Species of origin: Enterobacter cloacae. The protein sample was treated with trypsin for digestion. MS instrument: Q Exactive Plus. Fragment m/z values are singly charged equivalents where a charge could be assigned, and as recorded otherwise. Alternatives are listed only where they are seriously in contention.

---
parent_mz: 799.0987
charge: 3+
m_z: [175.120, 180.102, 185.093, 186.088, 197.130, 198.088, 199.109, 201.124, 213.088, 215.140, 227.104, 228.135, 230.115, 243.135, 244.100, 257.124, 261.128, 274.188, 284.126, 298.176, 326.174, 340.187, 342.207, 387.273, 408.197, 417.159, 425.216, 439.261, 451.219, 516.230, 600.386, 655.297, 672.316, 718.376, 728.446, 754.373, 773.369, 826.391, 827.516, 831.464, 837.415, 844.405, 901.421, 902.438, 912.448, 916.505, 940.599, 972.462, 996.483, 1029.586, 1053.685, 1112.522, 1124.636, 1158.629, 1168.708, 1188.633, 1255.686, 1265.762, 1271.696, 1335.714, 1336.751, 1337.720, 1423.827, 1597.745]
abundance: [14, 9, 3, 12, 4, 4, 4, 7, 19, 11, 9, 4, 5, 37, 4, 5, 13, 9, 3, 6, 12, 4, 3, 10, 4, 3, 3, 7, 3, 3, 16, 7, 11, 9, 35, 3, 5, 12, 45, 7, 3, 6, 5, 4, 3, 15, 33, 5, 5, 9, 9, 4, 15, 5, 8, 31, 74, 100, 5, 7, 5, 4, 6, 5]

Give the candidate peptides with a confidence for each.
NAAC(cam)VGVTAGASAPDILVQNVIVR [firm, 99%]

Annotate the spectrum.
175.120 y1
274.188 y2
387.273 y3
600.386 y5
728.446 y6
827.516 y7
940.599 y8
1053.685 y9
1168.708 y10
1265.762 y11
1423.827 y13
186.088 b2
257.124 b3
417.159 b4
516.230 b5
672.316 b7
773.369 b8
844.405 b9
901.421 b10
972.462 b11
655.297 b7-NH3
826.391 b9-H2O
1112.522 b13-H2O
185.093 int PD-CO
201.124 int VT
213.088 int PD
228.135 int VQ
230.115 int TAG
284.126 int APD
326.174 int PDI

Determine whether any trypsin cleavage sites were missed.
Missed sites: 0.

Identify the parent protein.
4-hydroxy-3-methylbut-2-enyl diphosphate reductase (ispH, A0A7H8U993), residues 258 to 281.

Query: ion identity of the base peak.
The m/z 1265.762 peak is y11, meaning the last 11 residues (PDILVQNVIVR), charge 1+.